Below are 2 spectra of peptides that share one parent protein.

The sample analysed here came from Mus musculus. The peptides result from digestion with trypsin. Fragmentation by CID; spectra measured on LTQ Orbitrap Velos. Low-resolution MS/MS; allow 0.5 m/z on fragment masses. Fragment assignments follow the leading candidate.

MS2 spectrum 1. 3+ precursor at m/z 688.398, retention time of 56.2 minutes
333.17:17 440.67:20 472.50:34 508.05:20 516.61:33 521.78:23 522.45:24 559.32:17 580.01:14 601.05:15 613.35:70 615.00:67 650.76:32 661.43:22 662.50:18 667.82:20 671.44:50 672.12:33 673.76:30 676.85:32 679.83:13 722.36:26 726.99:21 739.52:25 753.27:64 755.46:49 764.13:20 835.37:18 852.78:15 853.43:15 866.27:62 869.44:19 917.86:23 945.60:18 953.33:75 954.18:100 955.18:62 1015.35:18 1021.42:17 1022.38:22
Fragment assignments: y3 = 333.17; y5 = 559.32; y6 = 722.36; y7 = 835.37; y8 = 1021.42; y10^2+ = 739.52; y12^2+ = 853.43; b4^2+ = 472.50; b5^2+ = 521.78; b6^2+ = 615.00; b7^2+ = 671.44; b8^2+ = 753.27; b10^2+ = 866.27
Suggested sequence: (tmt)-ENLK(tmt)VWIYPEGTR (very strong)

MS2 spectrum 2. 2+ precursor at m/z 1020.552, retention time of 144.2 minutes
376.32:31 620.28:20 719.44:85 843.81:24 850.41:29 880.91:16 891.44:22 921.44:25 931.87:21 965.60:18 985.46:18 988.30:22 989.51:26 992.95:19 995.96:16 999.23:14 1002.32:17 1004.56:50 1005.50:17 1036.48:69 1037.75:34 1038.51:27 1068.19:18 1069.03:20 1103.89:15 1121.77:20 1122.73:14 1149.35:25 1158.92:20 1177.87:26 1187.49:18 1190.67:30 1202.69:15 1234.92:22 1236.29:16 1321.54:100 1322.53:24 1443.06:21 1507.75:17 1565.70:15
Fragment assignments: y1 = 376.32; y4 = 719.44; y6 = 891.44; y7 = 1004.56; y9 = 1190.67; y12 = 1507.75; b4 = 620.28; b6 = 850.41; b7 = 921.44; b8 = 1036.48; b13 = 1565.70; y10 or b11 = 1321.54; y7 isotope = 1005.50
Suggested sequence: (tmt)-TAMSVMADLGDLMVK(tmt) (very strong)

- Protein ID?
  1-acyl-sn-glycerol-3-phosphate acyltransferase beta (Agpat2, Q8K3K7).

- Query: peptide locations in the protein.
  TAMSVMADLGDLMVK (148-162), ENLKVWIYPEGTR (163-175).

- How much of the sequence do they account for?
  The sequence coverage is 28 of 278 residues, equal to 10%.